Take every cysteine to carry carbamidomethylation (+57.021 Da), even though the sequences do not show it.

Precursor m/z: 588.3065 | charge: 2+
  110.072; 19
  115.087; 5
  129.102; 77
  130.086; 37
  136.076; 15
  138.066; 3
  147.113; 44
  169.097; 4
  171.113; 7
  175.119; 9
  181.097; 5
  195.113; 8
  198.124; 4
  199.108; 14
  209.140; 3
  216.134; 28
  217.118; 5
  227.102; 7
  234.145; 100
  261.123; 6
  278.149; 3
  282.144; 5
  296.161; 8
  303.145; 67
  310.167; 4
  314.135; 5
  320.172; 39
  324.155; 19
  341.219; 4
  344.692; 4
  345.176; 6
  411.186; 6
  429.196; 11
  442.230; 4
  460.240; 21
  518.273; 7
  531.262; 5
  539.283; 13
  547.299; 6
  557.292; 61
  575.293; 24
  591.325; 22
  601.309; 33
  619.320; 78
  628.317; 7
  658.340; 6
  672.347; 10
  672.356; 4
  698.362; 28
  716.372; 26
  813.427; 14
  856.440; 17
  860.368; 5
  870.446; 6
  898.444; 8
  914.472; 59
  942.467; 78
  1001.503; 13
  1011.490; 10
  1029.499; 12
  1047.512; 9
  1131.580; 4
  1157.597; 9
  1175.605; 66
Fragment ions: [(147.113, "y1 +K"), (234.145, "y2 +S"), (460.240, "y4 +PE"), (557.292, "y5 +P"), (658.340, "y6 +T"), (856.440, "y8 +PT"), (320.172, "b2 +YR"), (518.273, "b4 +PT"), (619.320, "b5 +T"), (310.167, "b5^2"), (716.372, "b6 +P"), (813.427, "b7 +P"), (942.467, "b8 +E"), (1029.499, "b9 +S"), (129.102, "y1-18"), (130.086, "y1-17"), (216.134, "y2-18"), (217.118, "y2-17"), (345.176, "y3-18"), (442.230, "y4-18"), (539.283, "y5-18"), (303.145, "b2-17"), (601.309, "b5-18"), (698.362, "b6-18"), (1011.490, "b9-18"), (591.325, "a5"), (914.472, "a8"), (1001.503, "a9"), (1175.605, "parent"), (171.113, "int. PT-28"), (181.097, "int. PT-18"), (195.113, "int. PP"), (199.108, "int. PT"), (227.102, "int. PE"), (278.149, "int. TPP-18"), (296.161, "int. TPP"), (314.135, "int. PES"), (324.155, "int. PPE"), (411.186, "int. PPES"), (136.076, "immonium Y")]
Top candidate: YRPTTPPESK [0.99]
Modified residues: none; Calculated mass: 1174.5982 Da; Precursor mass error: +0.2 ppm; Matched intensity: 86%; Backbone bonds with an ion: 7 of 9; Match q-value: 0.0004; Measured neutral mass: 1174.598 Da; Residues whose order the peaks leave open: Y1-R2, P3-T4

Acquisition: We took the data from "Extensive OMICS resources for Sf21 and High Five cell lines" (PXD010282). Organisms in this study: Spodoptera frugiperda and Trichoplusia ni. Conditions of this sample: strain: Sf21; material: cells; extract: tryptic peptides, high pH reversed-phase prefractionated; method: MaxQuant Andromeda peak list, HCD FTMS. Enzymatic digestion was performed using trypsin. Charge deconvolution was applied to those fragments whose charge was readable.